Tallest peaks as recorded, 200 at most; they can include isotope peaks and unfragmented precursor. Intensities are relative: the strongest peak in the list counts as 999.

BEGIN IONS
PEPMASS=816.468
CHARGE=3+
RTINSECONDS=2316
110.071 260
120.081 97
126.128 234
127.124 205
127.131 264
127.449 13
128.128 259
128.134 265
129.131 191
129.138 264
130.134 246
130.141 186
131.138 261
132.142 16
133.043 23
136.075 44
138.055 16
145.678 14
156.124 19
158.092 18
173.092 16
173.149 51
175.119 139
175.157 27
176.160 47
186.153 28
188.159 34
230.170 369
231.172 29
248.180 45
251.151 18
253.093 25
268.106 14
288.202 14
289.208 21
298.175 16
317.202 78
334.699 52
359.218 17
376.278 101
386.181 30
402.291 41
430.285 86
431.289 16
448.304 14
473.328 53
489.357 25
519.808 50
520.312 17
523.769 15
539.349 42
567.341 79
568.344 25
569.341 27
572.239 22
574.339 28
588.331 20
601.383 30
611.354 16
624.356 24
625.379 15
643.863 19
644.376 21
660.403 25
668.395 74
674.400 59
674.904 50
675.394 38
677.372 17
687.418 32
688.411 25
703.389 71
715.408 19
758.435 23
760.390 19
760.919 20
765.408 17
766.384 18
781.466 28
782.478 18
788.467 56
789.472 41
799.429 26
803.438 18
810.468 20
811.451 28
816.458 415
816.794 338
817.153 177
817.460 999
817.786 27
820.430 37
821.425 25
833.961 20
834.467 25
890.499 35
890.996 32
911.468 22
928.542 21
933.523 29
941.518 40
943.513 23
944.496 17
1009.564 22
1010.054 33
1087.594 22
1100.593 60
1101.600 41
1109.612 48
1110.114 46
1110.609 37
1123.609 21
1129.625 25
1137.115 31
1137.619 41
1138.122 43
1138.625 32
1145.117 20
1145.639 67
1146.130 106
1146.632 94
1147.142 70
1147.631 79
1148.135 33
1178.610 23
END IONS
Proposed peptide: [+229.1629]-SLHTLFGD[+57.0215]K[+229.1629]LC[+57.0215]TVATLR 35%; or other 65%
Measured neutral mass: 2446.382 Da
Ion assignments:
110.071 imm. H
120.081 imm. F
126.128 reporter
127.124 reporter
127.131 reporter
128.128 reporter
128.134 reporter
129.131 reporter
129.138 reporter
130.134 reporter
130.141 reporter
131.138 reporter
132.142 reporter+i
133.043 imm. C(cam)
158.092 y1-NH3
175.119 y1
230.170 tag ion
231.172 tag ion+i
288.202 y2
289.208 a1
317.202 b1
334.699 b4²⁺
402.291 a2
430.285 b2
431.289 b2+i
539.349 a3
567.341 b3
568.344 b3+i
660.403 y6
668.395 b4
781.466 b5
810.468 prec-H2O³⁺
820.430 y7
833.961 y12²⁺
834.467 y12²⁺+i
890.499 y13²⁺
890.996 y13²⁺+i
928.542 b6
933.523 y8
1009.564 y15²⁺

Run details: Source species: Homo sapiens. The sample: material: vitreous humor. The protease here was trypsin. Instrument: Orbitrap Exploris 480 (fragmentation by HCD).